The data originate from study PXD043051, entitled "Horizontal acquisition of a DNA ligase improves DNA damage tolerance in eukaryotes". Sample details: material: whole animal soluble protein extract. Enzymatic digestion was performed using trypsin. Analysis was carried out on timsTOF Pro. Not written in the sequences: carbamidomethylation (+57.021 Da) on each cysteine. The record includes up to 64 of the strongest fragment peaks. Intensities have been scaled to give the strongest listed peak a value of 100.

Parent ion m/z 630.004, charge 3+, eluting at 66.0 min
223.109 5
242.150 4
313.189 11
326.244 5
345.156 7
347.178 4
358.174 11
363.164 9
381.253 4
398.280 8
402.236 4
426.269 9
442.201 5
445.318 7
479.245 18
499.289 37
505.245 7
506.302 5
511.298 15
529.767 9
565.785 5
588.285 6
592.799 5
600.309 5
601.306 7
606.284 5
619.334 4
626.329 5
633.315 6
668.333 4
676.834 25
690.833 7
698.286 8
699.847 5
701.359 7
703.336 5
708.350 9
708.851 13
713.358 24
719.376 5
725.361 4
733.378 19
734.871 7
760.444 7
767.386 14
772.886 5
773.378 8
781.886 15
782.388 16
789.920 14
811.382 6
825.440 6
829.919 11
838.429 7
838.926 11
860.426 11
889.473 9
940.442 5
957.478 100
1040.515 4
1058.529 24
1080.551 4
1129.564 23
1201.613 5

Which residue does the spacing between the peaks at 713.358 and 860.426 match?
A gap of 147.068 fits phenylalanine (F), residue mass 147.068.

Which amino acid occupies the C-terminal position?
Residue: lysine (K).

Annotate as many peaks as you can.
ion	m/z
y(6)	713.358
y(7)	860.426
y(8)	957.478
y(8)^2	479.245
y(9)	1058.529
y(9)^2	529.767
y(10)	1129.564
y(13)^2	708.350
y(14)^2	781.886
y(15)^2	838.429
b(3)	326.244
y(9)-H2O	1040.515
y(14)-H2O^2	772.886
y(14)-NH3^2	773.378
y(15)-NH3^2	829.919
internal FTN-H2O	345.156
internal TNAA	358.174
internal FTN	363.164
internal PFNDHS	698.286
y(13)^2 isotope	708.851
y(14)^2 isotope	782.388
y(15)^2 isotope	838.926

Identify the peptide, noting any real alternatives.
VLLFTNAATPFNDHSLK
How sure: very strong, 99%
Other contenders: none

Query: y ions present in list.
y6, y7, y8, y9, y10, y13, y14 and y15.

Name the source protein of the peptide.
VWFA domain-containing protein (OKA104_LOCUS2272, A0A818HXA0, Adineta steineri), residues 130 to 146 (not unique: other genes encoding it, 6).

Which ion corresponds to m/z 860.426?
The peak at m/z 860.426 is y(7): the last 7 residues (FNDHSLK), charge 1+.